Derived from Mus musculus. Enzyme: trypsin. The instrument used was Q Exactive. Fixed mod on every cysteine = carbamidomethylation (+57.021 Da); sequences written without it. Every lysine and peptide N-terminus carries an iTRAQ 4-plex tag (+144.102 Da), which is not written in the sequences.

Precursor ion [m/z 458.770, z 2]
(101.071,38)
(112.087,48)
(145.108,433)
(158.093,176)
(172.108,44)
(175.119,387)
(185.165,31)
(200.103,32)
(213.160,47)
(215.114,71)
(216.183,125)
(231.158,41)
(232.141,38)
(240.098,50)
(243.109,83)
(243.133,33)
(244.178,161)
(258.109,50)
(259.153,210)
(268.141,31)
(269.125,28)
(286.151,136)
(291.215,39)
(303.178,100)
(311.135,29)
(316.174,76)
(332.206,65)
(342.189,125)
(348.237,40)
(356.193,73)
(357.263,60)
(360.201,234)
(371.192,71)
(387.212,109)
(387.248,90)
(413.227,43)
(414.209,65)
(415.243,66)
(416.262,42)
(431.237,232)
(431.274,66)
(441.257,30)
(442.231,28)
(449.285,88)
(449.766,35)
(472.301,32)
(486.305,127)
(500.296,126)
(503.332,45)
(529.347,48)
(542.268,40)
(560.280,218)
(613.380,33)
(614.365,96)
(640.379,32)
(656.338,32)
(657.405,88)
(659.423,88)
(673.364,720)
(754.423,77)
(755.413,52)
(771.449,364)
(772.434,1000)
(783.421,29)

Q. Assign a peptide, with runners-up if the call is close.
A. VLEQAGR (confident, 99%)

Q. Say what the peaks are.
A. 673.364 [y6] | 145.108 [tag ion] | 175.119 [y1] | 431.237 [y4] | 560.280 [y5] | 158.093 [y1-NH3] | 244.178 [b1] | 286.151 [y3-NH3] | 486.305 [b3] | 216.183 [a1] | 303.178 [y3] | 614.365 [b4] | 215.114 [y2-NH3] | 371.192 [int(LEQ)] | 414.209 [y4-NH3] | 357.263 [b2] | 112.087 [imm(R-NH3)] | 413.227 [y4-H2O] | 542.268 [y5-H2O] | 232.141 [y2] | 101.071 [imm(Q)] | 449.766 [precursor-H2O++] | 656.338 [y6-NH3] | 442.231 [int(LEQA)]

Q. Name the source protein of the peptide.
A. Tektin-like protein 1 (Tektl1, Q9D4K7), residues 255 to 261.